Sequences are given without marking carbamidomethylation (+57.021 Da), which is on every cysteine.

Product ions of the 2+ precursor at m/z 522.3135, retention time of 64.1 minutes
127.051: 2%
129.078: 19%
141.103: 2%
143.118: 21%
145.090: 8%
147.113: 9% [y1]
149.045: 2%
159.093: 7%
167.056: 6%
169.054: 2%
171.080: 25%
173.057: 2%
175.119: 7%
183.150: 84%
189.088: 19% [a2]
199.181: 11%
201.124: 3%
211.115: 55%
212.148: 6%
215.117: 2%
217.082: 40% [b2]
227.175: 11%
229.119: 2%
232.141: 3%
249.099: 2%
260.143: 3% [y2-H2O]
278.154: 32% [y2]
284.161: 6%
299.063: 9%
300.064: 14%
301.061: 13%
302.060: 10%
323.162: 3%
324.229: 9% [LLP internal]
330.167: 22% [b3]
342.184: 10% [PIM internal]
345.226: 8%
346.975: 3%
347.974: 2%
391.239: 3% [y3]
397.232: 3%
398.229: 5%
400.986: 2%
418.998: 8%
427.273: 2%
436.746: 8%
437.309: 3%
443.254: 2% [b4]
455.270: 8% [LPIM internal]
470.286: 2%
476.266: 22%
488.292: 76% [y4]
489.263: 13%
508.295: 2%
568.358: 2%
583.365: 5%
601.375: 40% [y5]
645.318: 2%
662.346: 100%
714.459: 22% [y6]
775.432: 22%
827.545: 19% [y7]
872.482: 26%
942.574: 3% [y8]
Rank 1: TDLLLPIMK
Match confidence: confident
Other contenders: none in contention
Mods: none
Chemical formula: C48H86N10O13S
Theoretical neutral mass: 1042.6097 Da
Backbone bonds with an ion: 8 of 8
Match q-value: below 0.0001
Neutral mass: 1042.612 Da
Residues the ladder does not order: none
Another precursor seems to contribute: GIPIWMIGR [z=2] - y1 175.119, y2 232.141, y3 345.226, y4 476.266, y5 662.346, y6 775.432, y7 872.482

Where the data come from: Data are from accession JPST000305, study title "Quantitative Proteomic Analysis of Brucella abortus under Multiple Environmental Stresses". This sample is of Brucella abortus origin. Sample details: strain: 104-M; material: cells. Protease: trypsin. The instrument in this experiment was Q Exactive.